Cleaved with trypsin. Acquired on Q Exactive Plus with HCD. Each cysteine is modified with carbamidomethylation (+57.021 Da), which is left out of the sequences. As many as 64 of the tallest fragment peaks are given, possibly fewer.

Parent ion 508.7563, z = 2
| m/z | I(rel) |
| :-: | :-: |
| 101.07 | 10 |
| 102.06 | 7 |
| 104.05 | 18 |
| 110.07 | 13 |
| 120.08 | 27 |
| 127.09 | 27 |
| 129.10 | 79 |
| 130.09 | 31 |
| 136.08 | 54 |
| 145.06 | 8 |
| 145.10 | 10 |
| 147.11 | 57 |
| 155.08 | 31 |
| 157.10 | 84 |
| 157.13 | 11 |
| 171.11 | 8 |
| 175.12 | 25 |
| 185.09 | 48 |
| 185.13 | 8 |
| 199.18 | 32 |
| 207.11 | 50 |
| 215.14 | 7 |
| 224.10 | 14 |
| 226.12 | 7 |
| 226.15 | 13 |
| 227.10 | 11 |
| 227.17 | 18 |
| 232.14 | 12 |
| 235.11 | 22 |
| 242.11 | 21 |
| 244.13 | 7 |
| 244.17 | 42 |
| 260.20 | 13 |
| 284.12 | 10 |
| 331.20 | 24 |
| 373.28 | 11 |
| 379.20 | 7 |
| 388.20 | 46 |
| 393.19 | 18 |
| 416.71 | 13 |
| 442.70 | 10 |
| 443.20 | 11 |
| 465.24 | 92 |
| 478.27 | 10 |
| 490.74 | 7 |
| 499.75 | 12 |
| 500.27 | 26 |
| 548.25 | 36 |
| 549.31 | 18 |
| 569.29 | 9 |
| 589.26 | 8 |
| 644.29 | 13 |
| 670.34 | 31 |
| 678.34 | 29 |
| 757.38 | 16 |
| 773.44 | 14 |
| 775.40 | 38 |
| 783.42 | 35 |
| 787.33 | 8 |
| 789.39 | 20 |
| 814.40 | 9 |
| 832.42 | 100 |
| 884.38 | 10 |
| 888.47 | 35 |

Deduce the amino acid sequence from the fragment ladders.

The 2+ precursor at m/z 508.7563 corresponds to a neutral mass of 1015.498 Da.

Series: y; read from: C-terminus; start: water plus a proton (19.018):
y1 147.11: +128.09 = K
y2 244.17: +97.06 = P
y3 331.20: +87.03 = S
y4 478.27: +147.07 = F
y6 678.34: +200.07 = a gap (could be A + E, in either order)
y7 775.40: +97.06 = P
y8 832.42: +57.02 = G
Gap from the last y ion to MH+: 184.09 = a gap (could be P + S, in either order)

Reading from the N-terminal end, the b series starts at a proton (1.007):
b2 185.09: +184.08 = a gap (could be P + S, in either order)
b3 242.11: +57.02 = G

Result: <gap 184.08>GP<gap 200.07>FSPK, incomplete where a mass is shown.

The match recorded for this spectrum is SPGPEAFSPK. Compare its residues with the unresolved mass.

184.08 = SP (calculated 184.085)
200.07 = EA (calculated 200.080)
The peptide's calculated mass is 1015.497 Da.

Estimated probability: 0.99
Explained peaks: 832.42 (y8+), 465.24 (y9++), 157.10 (a2+), 129.10 (y1-H2O+), 147.11 (y1+), 207.11 (FS-CO internal), 185.09 (b2+), 388.20 (y7++), 244.17 (y2+), 775.40 (y7+), 130.09 (y1-NH3+), 155.08 (PG internal), 678.34 (y6+), 120.08 (immonium F), 127.09 (PG-CO internal), 331.20 (y3+), 235.11 (FS internal), 242.11 (b3+), 224.10 (b3-H2O+), 226.15 (y2-H2O+), 416.71 (y8++), 499.75 (parent-H2O++), 227.10 (PE internal), 478.27 (y4+), 284.12 (GPE internal), 814.40 (y8-H2O+), 102.06 (immonium E), 379.20 (y7-H2O++)
Further peaks fit a co-eluting peptide: KDEGVDLLK/2 at m/z 508.79, with 244.13 (b2+), 260.20 (y2+), 373.28 (y3+), 644.29 (b6+), 757.38 (b7+), 773.44 (y7+), 888.47 (y8+)